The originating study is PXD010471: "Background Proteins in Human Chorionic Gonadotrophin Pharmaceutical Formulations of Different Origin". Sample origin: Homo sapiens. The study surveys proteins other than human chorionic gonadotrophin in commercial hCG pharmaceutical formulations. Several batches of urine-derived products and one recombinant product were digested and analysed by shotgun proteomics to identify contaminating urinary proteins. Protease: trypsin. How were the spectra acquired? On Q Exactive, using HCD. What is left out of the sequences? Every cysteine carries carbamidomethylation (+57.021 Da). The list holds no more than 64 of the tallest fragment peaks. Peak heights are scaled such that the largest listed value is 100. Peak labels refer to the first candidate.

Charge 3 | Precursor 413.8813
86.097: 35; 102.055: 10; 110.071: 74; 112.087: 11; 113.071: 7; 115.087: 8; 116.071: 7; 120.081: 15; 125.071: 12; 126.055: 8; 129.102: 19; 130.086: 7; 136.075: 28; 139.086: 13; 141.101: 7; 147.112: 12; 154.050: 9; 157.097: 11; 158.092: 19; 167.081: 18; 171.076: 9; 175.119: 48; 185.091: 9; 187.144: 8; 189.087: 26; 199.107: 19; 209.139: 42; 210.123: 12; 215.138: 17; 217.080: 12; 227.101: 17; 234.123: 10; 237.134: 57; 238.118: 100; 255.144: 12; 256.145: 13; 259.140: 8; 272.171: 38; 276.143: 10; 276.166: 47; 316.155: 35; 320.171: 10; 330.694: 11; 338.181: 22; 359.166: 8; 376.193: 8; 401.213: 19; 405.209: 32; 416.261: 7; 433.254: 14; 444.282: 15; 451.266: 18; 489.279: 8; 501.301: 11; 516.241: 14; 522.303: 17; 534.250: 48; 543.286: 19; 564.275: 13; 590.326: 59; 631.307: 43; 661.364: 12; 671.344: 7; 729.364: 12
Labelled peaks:
175.12 → y1 +R
276.17 → y2 +T
405.21 → y3 +E
534.25 → y4 +E
631.31 → y5 +P
316.16 → y5^2
237.13 → b2 +HV
338.18 → b3 +T
451.27 → b4 +L
522.30 → b5 +A
158.09 → y1-17
259.14 → y2-17
516.24 → y4-18
320.17 → b3-18
433.25 → b4-18
209.14 → a2
157.10 → internal SP-28
167.08 → internal SP-18
185.09 → internal SP
187.14 → internal TL-28
199.11 → internal PE-28
215.14 → internal TL
227.10 → internal PE
86.10 → immonium L/I
102.06 → immonium E
110.07 → immonium H
112.09 → immonium R-17
Candidates:
  HVTLASPEETR - almost certain
Chemical formula: C52H86N16O19; Monoisotopic mass: 1238.6255 Da; Matched intensity: 54%; Bonds covered: 9 of 10; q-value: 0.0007; Protein: Vasorin (VASN, Q6EMK4); Residues: 317-327; Species: Homo sapiens; Measured neutral mass: 1238.622 Da; Peptide ends: one end was not made by the enzyme; Order not shown by the fragments: H1-V2